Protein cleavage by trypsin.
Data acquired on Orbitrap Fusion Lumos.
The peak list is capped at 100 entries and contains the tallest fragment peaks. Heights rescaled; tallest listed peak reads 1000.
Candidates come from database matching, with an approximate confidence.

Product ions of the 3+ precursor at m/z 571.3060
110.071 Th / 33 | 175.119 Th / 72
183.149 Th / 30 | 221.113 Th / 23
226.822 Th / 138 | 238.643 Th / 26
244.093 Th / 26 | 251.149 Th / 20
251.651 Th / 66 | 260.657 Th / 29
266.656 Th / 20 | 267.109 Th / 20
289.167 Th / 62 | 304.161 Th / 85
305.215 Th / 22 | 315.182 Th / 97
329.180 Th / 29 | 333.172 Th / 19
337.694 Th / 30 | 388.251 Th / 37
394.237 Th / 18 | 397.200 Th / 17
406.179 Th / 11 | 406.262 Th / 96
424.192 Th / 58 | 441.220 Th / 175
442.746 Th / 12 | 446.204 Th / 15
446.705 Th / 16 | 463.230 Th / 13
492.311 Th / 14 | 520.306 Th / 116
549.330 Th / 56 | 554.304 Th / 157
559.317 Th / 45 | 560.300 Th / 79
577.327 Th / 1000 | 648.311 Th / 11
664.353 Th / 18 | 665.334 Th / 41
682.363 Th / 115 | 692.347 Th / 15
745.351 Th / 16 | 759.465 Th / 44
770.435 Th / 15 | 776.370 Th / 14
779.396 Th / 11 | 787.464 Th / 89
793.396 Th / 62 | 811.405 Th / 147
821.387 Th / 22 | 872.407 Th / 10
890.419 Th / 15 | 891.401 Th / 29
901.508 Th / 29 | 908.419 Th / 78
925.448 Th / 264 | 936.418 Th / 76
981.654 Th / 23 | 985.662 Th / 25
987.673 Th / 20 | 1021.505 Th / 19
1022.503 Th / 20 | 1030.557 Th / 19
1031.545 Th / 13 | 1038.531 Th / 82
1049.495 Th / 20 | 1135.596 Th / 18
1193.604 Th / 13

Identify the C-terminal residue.
Residue: arginine (R).

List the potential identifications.
* (tmtpro)-TNGPLNEQLHER 0.99

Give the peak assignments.
110.07 (Imm-H), 175.12 (y1), 221.11 (y3^2+), 244.09 (int. NE), 251.15 (int. LH), 267.11 (int. HE), 304.16 (y2), 305.22 (whole tag), 333.17 (y5-17^2+), 397.20 (y6-18^2+), 406.26 (b1), 424.19 (y3-17), 441.22 (y3), 463.23 (y7^2+), 492.31 (a2), 520.31 (b2), 549.33 (a3), 554.30 (y4), 559.32 (b3-18), 560.30 (b3-17), 577.33 (b3), 664.35 (y5-18), 665.33 (y5-17), 682.36 (y5), 759.47 (a5), 770.44 (b5-17), 787.46 (b5), 793.40 (y6-18), 811.41 (y6), 901.51 (b6), 908.42 (y7-17), 925.45 (y7), 1021.51 (y8-17), 1022.50 (y8-17 M+1), 1030.56 (b7), 1038.53 (y8)

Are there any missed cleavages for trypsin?
No, none.

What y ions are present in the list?
y1, y2, y3, y4, y5, y6, y7 and y8.